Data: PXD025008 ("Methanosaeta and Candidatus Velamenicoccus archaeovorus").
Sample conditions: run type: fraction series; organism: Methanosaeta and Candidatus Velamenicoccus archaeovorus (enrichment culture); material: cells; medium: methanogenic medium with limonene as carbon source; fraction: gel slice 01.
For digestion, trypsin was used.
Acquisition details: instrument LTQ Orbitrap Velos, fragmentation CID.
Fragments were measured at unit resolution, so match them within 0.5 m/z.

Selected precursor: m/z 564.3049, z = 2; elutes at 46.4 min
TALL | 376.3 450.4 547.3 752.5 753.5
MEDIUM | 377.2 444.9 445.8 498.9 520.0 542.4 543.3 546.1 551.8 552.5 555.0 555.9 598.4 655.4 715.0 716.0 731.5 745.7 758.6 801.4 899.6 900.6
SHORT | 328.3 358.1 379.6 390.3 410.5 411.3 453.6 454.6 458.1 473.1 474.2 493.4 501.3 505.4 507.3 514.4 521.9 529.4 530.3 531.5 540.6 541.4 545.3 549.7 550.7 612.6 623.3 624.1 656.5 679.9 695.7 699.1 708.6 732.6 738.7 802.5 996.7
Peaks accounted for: y5 501.3 | y6 598.4 | y7 655.4 | y8 752.5 | y9 899.6 | y9^2 450.4 | y10^2 498.9 | b3 376.3 | b5 530.3 | b3-H2O 358.1 | b3 iso1 377.2 | y7 iso1 656.5 | y8 iso1 753.5 | y9 iso1 900.6
Leading candidate: MPFPGPALAAR, probability 99%
Modified residues: none
Molecular formula: C52H82N14O12S
Bond coverage: 6 of 10